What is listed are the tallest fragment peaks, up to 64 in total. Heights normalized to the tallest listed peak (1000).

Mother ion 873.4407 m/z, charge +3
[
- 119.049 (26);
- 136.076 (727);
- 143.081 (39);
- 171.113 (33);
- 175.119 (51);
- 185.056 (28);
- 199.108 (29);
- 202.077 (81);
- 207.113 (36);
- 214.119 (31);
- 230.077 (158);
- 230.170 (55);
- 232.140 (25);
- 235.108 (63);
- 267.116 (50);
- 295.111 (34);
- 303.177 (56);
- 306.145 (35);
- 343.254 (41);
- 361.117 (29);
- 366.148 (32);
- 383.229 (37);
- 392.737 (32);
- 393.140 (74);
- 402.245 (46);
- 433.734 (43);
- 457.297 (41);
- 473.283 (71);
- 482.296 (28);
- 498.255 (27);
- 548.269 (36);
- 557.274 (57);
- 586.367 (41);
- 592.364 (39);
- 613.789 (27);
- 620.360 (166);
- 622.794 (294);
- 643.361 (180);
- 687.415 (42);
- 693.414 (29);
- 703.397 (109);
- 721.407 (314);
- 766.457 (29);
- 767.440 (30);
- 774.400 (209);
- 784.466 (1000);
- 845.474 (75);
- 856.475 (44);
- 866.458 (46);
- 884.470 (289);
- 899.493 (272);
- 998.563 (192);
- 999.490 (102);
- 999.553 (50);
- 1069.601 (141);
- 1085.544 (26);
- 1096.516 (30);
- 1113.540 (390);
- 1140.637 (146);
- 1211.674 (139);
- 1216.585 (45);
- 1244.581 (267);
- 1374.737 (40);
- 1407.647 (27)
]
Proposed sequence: (tmt)-LGGYTYN(deam)NMYAAAVDPTLAVAGR
Conf.: more likely than not
Alternatives: (tmt)-LGGYTYNN(deam)MYAAAVDPTLAVAGR [less likely]
The peaks do not settle the modification site.
Protein match: SusC/RagA family TonB-linked outer membrane protein (EU348_04210, A0A411DJ50)
Protein positions: 788-810
Fragment ions for the first candidate: 136.08 (imm. Y); 143.08 (internal AA); 171.11 (internal AV); 175.12 (y1); 199.11 (internal PT); 207.11 (internal YA-CO); 214.12 (internal AAA); 230.08 (internal N(deam)N); 230.17 (whole tag); 232.14 (y2); 235.11 (internal YA); 267.12 (internal MY-CO); 295.11 (internal MY); 303.18 (y3); 306.15 (internal YAA); 343.25 (b1); 361.12 (internal N(deam)NM); 366.15 (internal MYA); 383.23 (internal PTLA); 392.74 (y8++); 393.14 (internal YN(deam)N); 402.25 (y4); 457.30 (b3); 473.28 (y5); 482.30 (internal PTLAV); 586.37 (y6); 592.36 (a4); 620.36 (b4); 687.42 (y7); 693.41 (a5); 703.40 (b5-H2O); 721.41 (b5); 766.46 (y8-H2O); 767.44 (y8-NH3); 784.47 (y8); 856.48 (a6); 866.46 (b6-H2O); 884.47 (b6); 899.49 (y9); 998.56 (y10); 999.49 (b7); 1069.60 (y11); 1085.54 (a8); 1096.52 (b8-NH3); 1113.54 (b8); 1140.64 (y12); 1211.67 (y13); 1216.59 (a9); 1244.58 (b9); 1374.74 (y14); 1407.65 (b10)

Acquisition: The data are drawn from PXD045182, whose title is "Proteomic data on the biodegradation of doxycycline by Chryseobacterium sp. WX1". The analysed material came from Chryseobacterium sp. P567. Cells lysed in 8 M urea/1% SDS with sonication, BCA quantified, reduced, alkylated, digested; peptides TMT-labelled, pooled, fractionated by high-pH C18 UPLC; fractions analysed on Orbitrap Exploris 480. The sample: strain: WX1; material: cells; time: 24 h; medium: doxycycline degradation medium. Proteins were cut into peptides with trypsin. Instrument and fragmentation method: Orbitrap Exploris 480, HCD.